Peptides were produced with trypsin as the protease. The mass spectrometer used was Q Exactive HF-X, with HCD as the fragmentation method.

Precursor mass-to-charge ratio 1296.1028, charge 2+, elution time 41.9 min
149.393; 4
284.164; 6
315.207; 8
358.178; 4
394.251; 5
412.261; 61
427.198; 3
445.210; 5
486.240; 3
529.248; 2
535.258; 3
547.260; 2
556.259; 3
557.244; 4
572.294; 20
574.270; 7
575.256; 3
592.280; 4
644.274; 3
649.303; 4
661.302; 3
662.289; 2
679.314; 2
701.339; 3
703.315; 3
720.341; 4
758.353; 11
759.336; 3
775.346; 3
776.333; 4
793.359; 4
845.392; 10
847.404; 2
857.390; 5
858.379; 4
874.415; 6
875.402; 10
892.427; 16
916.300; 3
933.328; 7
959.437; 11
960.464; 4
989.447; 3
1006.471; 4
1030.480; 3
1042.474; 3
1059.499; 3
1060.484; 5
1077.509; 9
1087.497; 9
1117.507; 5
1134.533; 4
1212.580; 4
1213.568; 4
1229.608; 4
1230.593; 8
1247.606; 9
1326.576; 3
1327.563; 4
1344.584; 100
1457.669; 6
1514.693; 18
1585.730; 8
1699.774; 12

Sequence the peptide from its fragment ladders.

Given a precursor m/z of 1296.1028 and a charge of 2+, the neutral mass equals 2590.191 Da.

y ladder, read from the C-terminal end, beginning with water plus a proton (19.018):
y 315.207: +296.189 = a gap that this step does not resolve
y 412.261: +97.054 = P
y 572.294: +160.033 = C(+57.02)
y 701.339: +129.045 = E
y 758.353: +57.014 = G
y 845.392: +87.039 = S
y 959.437: +114.045 = N
y 1030.480: +71.043 = A
y 1087.497: +57.017 = G
y 1344.584: +257.087 = a mass that would fit C(+57.02) + P, or E + Q
y 1457.669: +113.085 = L/I
y 1514.693: +57.024 = G
y 1585.730: +71.037 = A
y 1699.774: +114.044 = N
MH+ - last y ion: 891.42 = a gap that this step does not resolve

Reading the b ions from the N-terminus, with a proton (1.007) as the start:
b 358.178: +357.171 = a gap that this step does not resolve
b 445.210: +87.032 = S
b 592.280: +147.070 = F
b 679.314: +87.034 = S
b 793.359: +114.045 = N
b 892.427: +99.068 = V
b 1006.471: +114.044 = N
b 1077.509: +71.038 = A
b 1134.533: +57.024 = G
b 1247.606: +113.073 = L/I

Result: [357.171 Da]SFSNVNAGL[257.087 Da]GANSGEC(cam)P[296.189 Da], incomplete where a mass is shown. Any L could be I.

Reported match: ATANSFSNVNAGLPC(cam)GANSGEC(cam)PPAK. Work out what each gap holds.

Gap 357.171 -> ATAN (357.165)
Gap 257.087 -> PC(cam) (257.083)
Gap 296.189 -> PAK (296.185)
Peptide mass: 2590.154 Da (calculated).

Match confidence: confident
Fragment matches: 1344.584 -> y13, 412.261 -> y4, 572.294 -> y5, 1514.693 -> y15, 892.427 -> b9, 1699.774 -> y17, 758.353 -> y7, 959.437 -> y9, 875.402 -> b9-NH3, 845.392 -> y8, 1247.606 -> b13, 1087.497 -> y11, 1077.509 -> b11, 315.207 -> y3, 1585.730 -> y16, 1230.593 -> b13-NH3, 574.270 -> b6-H2O, 874.415 -> b9-H2O, 1457.669 -> y14, 1060.484 -> b11-NH3, 445.210 -> b5, 1117.507 -> y22++, 394.251 -> y4-H2O, 776.333 -> b8-NH3, 793.359 -> b8, 1229.608 -> b13-H2O, 592.280 -> b6, 1006.471 -> b10, 1134.533 -> b12, 358.178 -> b4, 1327.563 -> y13-NH3, 989.447 -> b10-NH3, 775.346 -> b8-H2O, 1030.480 -> y10, 661.302 -> b7-H2O, 427.198 -> b5-H2O, 575.256 -> b6-NH3, 701.339 -> y6, 1326.576 -> y13-H2O, 1059.499 -> b11-H2O, 662.289 -> b7-NH3, 679.314 -> b7